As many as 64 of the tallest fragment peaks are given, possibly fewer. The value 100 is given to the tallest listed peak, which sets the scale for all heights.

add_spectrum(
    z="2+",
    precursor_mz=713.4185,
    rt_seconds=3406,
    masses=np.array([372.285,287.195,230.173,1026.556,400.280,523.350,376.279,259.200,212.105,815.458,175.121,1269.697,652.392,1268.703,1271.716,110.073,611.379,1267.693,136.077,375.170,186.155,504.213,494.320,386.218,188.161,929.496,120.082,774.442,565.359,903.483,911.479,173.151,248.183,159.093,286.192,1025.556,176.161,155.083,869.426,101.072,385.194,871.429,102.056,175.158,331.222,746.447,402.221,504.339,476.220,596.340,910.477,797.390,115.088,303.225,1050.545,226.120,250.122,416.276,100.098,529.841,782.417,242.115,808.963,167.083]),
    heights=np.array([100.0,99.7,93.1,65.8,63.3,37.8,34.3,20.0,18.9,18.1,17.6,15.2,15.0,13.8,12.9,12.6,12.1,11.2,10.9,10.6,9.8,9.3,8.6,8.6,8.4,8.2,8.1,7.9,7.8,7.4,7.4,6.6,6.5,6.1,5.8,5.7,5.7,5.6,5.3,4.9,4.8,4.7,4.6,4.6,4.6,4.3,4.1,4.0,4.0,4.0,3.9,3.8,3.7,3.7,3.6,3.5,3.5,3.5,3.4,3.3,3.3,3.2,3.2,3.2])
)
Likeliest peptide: [+229.1629]-GIPNYEFK[+229.1629], high
PTMs: a TMT 6/10/11-plex tag on the N-terminus and a TMT 6/10/11-plex tag on K8; Source protein: Ubiquitin recognition factor in ER-associated degradation protein 1 (Ufd1, P70362); Location: 257-264; Precursor neutral mass: 1424.822 Da; Order not shown by the fragments: none
Peak identities: y1 +K[+229.1629] 376.28, y2 +F 523.35, y3 +E 652.39, y4 +Y 815.46, y5 +N 929.50, y6 +P 1026.56, b1 +[+229.1629]-G 287.20, b2 +I 400.28, b4 +PN 611.38, b5 +Y 774.44, b6 +E 903.48, a1 259.20, a2 372.29, a5 746.45, int PN 212.11, int PNY 375.17, int PNYE 504.21, imm. E 102.06, imm. F 120.08, imm. Y 136.08, tag ion 230.17

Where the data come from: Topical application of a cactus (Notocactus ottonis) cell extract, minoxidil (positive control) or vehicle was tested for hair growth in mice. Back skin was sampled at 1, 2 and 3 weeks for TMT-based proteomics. Skin proteins extracted, FASP trypsin digestion, TMT 10-plex labelling, basic pH reversed-phase stage-tip fractionation into 12 fractions, LC-MS/MS on Q Exactive. Sample conditions: organism: Mus musculus; material: skin; treatment: vehicle (propylene glycol, ethanol, water); time: 1 week; fraction: 4. Protease used: trypsin. Acquisition: HCD on Q Exactive.